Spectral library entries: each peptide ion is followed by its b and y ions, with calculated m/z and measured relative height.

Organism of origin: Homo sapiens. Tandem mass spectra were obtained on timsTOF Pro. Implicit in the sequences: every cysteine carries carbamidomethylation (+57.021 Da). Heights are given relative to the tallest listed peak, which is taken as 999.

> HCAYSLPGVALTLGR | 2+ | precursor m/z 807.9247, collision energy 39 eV
298.0968	999	b2+
345.2245	760	y3+
369.1339	385	b3+
446.2722	586	y4+
532.1973	779	b4+
559.3562	504	y5+
619.2293	806	b5+
630.3933	376	y6+
732.3134	907	b6+
786.4832	312	y8+
883.5359	999	y9+
886.3876	376	b8+
985.4560	412	b9+
996.6201	449	y10+
1056.4932	504	b10+
1083.6521	202	y11+
1169.5771	238	b11+
1246.7155	330	y12+
1317.7526	192	y13+
1477.7832	275	y14+

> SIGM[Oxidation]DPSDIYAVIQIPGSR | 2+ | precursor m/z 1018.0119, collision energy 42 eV
258.1448	186	b3+
319.1725	233	y3+
405.1802	217	b4+
416.2252	999	y4+
520.2072	292	b5+
529.3093	357	y5+
617.2599	80	b6+
657.3679	424	y6+
704.2920	34	b7+
770.4519	430	y7+
819.3189	28	b8+
869.5203	380	y8+
932.4030	155	b9+
940.5574	116	y9+
1095.4663	91	b10+
1103.6207	228	y10+
1166.5034	41	b11+
1216.7048	176	y11+
1265.5718	67	b12+
1378.6559	181	b13+
1506.7145	52	b14+
1515.8165	31	y14+
1619.7986	122	b15+
1630.8435	98	y15+

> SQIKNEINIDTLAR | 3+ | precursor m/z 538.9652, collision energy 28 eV
216.0979	97	b2+
329.1819	304	b3+
359.2401	281	y3+
457.2769	77	b4+
460.2878	391	y4+
520.7904	210	b9++
571.3198	247	b5+
575.3148	999	y5+
578.3038	134	b10++
643.8568	194	y11++
688.3988	291	y6+
700.3624	661	b6+
700.3988	180	y12++
802.4418	374	y7+
813.4465	197	b7+
915.5258	87	y8+
927.4894	127	b8+
1158.6113	74	y10+
1256.6481	33	b11+

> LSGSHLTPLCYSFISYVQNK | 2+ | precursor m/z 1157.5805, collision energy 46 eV
389.2143	382	y3+
482.2358	515	b5+
488.2827	999	y4+
595.3198	453	b6+
651.3461	492	y5+
696.3675	648	b7+
738.3781	195	y6+
793.4203	523	b8+
906.5043	367	b9+
998.5306	562	y8+
1085.5626	375	y9+
1248.6259	164	y10+

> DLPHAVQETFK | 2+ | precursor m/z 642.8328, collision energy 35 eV
294.1812	194	y2+
395.2289	543	y3+
463.2299	784	b4+
524.2715	349	y4+
534.2671	369	b5+
633.3355	329	b6+
652.3301	872	y5+
751.3985	972	y6+
761.3940	342	b7+
822.4356	999	y7+
890.4366	302	b8+
959.4945	322	y8+
991.4843	261	b9+
1056.5472	664	y9+

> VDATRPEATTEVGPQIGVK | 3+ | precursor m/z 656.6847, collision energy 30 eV
303.2027	390	y3+
349.7134	411	y7++
387.1874	166	b4+
416.2867	151	y4+
420.7141	255	b8++
471.2380	385	b9++
514.2928	510	y10++
521.7618	437	b10++
543.2885	265	b5+
544.3453	172	y5+
564.8166	473	y11++
586.2831	312	b11++
641.3981	260	y6+
698.4196	999	y7+
769.3839	349	b7+
776.8837	375	b15++
797.4880	291	y8+
833.4258	255	b16++
840.4210	349	b8+
841.9572	140	y16++
877.4758	307	y17++
926.5306	140	y9+
934.9893	125	y18++
941.4687	702	b9+
1027.5782	156	y10+
1042.5164	213	b10+
1171.5590	203	b11+

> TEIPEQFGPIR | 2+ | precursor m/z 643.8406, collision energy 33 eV
344.1816	441	b3+
442.2773	925	y4+
589.3456	397	y5+
717.4042	999	y6+
846.4468	441	y7+
902.4254	485	b8+
943.4996	970	y8+

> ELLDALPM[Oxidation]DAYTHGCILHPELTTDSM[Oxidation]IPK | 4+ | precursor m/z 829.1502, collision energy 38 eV
243.1339	126	b2+
244.1656	695	y2+
357.2496	258	y3+
404.1995	488	y7++
471.2449	63	b4+
542.2820	281	b5+
591.3171	539	y5+
624.3130	689	y11++
655.3661	385	b6+
692.8425	425	y12++
706.3440	293	y6+
743.8478	327	b13++
752.4189	149	b7+
772.3585	132	b14++
807.3917	385	y7+
908.4393	121	y8+
914.4526	184	y16++
965.4579	379	b17++
982.9821	390	y17++
1021.5234	178	y9+
1033.5059	999	y18++
1150.5562	264	y20++
1150.5660	161	y10+
1203.5770	166	b21++
1208.0696	344	y21++
1247.6188	57	y11+
1281.5873	63	y22++
1330.1136	63	y23++
1349.6294	138	b12+
1384.6777	253	y12+
1386.6558	166	y24++

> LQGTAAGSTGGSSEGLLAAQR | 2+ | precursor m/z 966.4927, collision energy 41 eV
303.1775	610	y2+
374.2146	673	y3+
445.2518	515	y4+
471.2562	904	b5+
542.2933	999	b6+
558.3358	526	y5+
599.3148	105	b7+
686.3468	494	b8+
728.4413	715	y7+
787.3945	273	b9+
857.4839	526	y8+
901.4374	894	b11+
1088.5695	704	y11+
1145.5909	242	y12+
1246.6385	231	y13+
1333.6707	252	y14+
1390.6921	421	y15+
1461.7292	105	y16+

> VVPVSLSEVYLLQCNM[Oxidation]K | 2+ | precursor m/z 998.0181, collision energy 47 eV
296.1969	999	b3+
395.2653	777	b4+
408.1911	763	y3+
482.2973	527	b5+
568.2218	805	y4+
595.3813	846	b6+
682.4134	347	b7+
696.2803	597	y5+
809.3644	874	y6+
811.4560	749	b8+
910.5244	291	b9+
922.4485	486	y7+
1073.5878	375	b10+
1085.5118	833	y8+
1184.5802	389	y9+
1186.6718	291	b11+
1313.6228	569	y10+
1400.6549	486	y11+
1513.7389	416	y12+